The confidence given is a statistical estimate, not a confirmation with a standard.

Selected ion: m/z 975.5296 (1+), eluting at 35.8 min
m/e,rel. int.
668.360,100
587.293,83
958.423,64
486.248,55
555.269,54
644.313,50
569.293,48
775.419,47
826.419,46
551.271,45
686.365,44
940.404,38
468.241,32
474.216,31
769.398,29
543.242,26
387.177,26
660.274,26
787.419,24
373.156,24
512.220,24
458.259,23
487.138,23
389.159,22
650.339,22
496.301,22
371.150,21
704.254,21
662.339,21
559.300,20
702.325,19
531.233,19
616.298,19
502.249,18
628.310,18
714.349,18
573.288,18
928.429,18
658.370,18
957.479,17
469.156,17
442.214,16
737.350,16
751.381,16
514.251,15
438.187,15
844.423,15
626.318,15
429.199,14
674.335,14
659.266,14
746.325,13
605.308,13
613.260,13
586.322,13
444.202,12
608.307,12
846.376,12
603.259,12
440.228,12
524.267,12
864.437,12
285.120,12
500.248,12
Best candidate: TVIGDTVTGL, near certain
Elemental formula: C42H74N10O16
Monoisotopic mass: 974.5284 Da
Error: -6.3 ppm
Intensity explained: 44%
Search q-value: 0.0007
Protein: Nucleolar protein 11 (NOL11, Q9H8H0)
Protein positions: 431-440
Fragment annotation: {"387.177": "internal IGDT", "458.259": "a5", "468.241": "b5-H2O", "486.248": "b5", "559.300": "a6", "569.293": "b6-H2O", "587.293": "b6", "605.308": "y6", "644.313": "y7-H2O", "658.370": "a7", "662.339": "y7", "668.360": "b7-H2O", "686.365": "b7", "769.398": "b8-H2O", "775.419": "y8", "787.419": "b8", "826.419": "b9-H2O", "844.423": "b9", "957.479": "precursor-H2O"}

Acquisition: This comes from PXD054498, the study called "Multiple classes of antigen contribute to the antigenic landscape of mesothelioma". Sample: Homo sapiens. Sample details: material: pleural effusion cells; clinical group: epithelioid malignant pleural mesothelioma; extract: HLA class I peptides (W6/32 immunoprecipitation). The spectra come from peptides that were not subjected to protease digestion. The experiment used Bruker Daltonics timsTOF series as its mass spectrometer.